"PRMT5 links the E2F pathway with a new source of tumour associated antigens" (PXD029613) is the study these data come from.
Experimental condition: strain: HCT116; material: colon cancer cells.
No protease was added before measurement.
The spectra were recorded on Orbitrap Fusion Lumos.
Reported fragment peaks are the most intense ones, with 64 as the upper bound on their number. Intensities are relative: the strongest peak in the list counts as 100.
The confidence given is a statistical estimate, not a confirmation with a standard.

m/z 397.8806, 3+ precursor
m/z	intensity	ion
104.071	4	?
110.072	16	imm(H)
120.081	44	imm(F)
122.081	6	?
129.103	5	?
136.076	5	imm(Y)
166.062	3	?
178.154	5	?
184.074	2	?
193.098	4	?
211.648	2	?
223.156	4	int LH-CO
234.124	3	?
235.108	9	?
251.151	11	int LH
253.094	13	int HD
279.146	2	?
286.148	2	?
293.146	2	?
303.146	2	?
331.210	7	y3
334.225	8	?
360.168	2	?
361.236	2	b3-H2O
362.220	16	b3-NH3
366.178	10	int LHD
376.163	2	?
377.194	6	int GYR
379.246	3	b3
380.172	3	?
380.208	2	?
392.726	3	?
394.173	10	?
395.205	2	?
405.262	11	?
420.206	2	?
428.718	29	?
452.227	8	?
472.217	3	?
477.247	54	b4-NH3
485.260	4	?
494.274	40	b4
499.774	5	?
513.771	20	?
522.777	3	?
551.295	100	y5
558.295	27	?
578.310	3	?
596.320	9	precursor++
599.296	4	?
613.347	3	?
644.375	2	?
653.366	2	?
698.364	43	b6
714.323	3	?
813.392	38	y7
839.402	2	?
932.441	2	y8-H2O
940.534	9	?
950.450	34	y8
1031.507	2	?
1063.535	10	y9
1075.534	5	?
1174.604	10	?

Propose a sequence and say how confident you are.
KLHDFGYRGV
Est. probability: 0.99

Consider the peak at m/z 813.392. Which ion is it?
The ion at m/z 813.392 is y7, corresponding to the last 7 residues (DFGYRGV), charge 1+.